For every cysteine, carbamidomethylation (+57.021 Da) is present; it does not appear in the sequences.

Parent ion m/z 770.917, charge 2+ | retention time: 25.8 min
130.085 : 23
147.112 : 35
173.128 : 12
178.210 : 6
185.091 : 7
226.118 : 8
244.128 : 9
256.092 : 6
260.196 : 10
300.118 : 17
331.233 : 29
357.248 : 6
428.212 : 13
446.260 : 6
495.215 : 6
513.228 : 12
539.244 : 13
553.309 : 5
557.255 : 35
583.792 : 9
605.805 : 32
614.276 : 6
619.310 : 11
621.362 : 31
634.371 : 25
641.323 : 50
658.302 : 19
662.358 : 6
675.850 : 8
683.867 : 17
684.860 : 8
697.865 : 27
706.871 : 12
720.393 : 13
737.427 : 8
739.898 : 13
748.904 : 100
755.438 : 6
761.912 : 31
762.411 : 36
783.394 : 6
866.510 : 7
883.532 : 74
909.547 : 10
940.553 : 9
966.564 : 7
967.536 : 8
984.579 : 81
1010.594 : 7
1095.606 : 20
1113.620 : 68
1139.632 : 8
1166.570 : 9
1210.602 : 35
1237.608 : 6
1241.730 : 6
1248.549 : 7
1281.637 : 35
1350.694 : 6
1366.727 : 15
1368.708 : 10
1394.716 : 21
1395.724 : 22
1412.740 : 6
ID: [+26.0157]-TGDKETPARLDAIK
Match confidence: likely, 80%
Other contenders: none found
Peak assignments: 130.085 (y1-NH3), 147.112 (y1), 185.091 (b2), 244.128 (internal-DK), 260.196 (y2), 300.118 (b3), 331.233 (y3), 428.212 (b4), 446.260 (y4), 539.244 (b5-H2O), 553.309 (internal-PARLD), 557.255 (b5), 605.805 (b11++), 621.362 (y11++), 641.323 (b12++), 658.302 (b6), 697.865 (b13++), 761.912 (prec-H2O++), 762.411 (prec-NH3++), 866.510 (y8-NH3), 883.532 (y8), 966.564 (y9-H2O), 984.579 (y9), 1095.606 (y10-H2O), 1113.620 (y10), 1210.602 (b11), 1281.637 (b12), 1366.727 (a13), 1394.716 (b13), 1395.724 (b13 isotope)

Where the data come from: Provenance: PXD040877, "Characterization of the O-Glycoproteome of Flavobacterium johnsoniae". This sample is of Flavobacterium johnsoniae UW101 origin. Experimental condition: strain: UW101; extract: SDS-PAGE gel bands, trypsin digest. Proteins were subjected to digestion with trypsin. For these measurements the instrument was Orbitrap Fusion Lumos.